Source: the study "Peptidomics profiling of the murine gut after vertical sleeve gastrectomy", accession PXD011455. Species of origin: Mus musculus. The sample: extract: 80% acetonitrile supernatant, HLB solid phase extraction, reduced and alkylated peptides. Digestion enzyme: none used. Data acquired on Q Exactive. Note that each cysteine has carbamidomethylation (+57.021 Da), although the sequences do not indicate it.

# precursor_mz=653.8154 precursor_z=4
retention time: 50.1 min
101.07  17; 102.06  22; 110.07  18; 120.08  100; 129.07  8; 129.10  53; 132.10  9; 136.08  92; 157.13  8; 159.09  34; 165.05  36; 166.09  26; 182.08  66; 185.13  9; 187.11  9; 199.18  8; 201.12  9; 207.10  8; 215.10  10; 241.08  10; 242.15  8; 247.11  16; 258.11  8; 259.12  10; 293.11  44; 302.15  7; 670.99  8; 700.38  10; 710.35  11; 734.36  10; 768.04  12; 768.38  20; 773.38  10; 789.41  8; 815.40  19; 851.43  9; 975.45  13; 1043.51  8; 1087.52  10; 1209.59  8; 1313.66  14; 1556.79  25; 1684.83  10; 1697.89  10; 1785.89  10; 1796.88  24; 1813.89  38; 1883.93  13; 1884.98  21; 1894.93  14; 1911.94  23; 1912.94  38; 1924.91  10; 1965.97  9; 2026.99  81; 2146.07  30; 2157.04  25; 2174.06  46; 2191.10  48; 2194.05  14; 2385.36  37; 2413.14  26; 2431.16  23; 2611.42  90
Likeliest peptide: IARLMDDLDRNKDQEVNFQEY (almost certain)
Elemental formula: C111H174N32O39S
Explained intensity: 57%
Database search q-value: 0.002
Source protein: Protein S100-A6 (S100a6, P14069)
Species: Mus musculus
Precursor neutral mass: 2611.232 Da
Residues the ladder does not order: I1-A2, R3-D6, L8-D9, R10-N11, K12-D13
Annotation:
m/z 120.08: immonium F
m/z 136.08: immonium Y
m/z 2026.99: b17
m/z 182.08: y1
m/z 2174.06: b18
m/z 293.11: y2-H2O
m/z 1912.94: b16
m/z 1813.89: b15
m/z 2146.07: a18
m/z 2413.14: b20-H2O
m/z 2157.04: b18-NH3
m/z 1556.79: b13
m/z 1796.88: b15-NH3
m/z 2431.16: b20
m/z 102.06: immonium E
m/z 768.38: b19³⁺ isotope
m/z 815.40: b7
m/z 101.07: immonium Q
m/z 1894.93: b16-H2O
m/z 1313.66: b11
m/z 768.04: b19³⁺
m/z 700.38: b6
m/z 1785.89: a15
m/z 1684.83: b14
m/z 1087.52: b18²⁺
m/z 185.13: b2
m/z 157.13: a2
m/z 1043.51: b9
m/z 258.11: int(QE)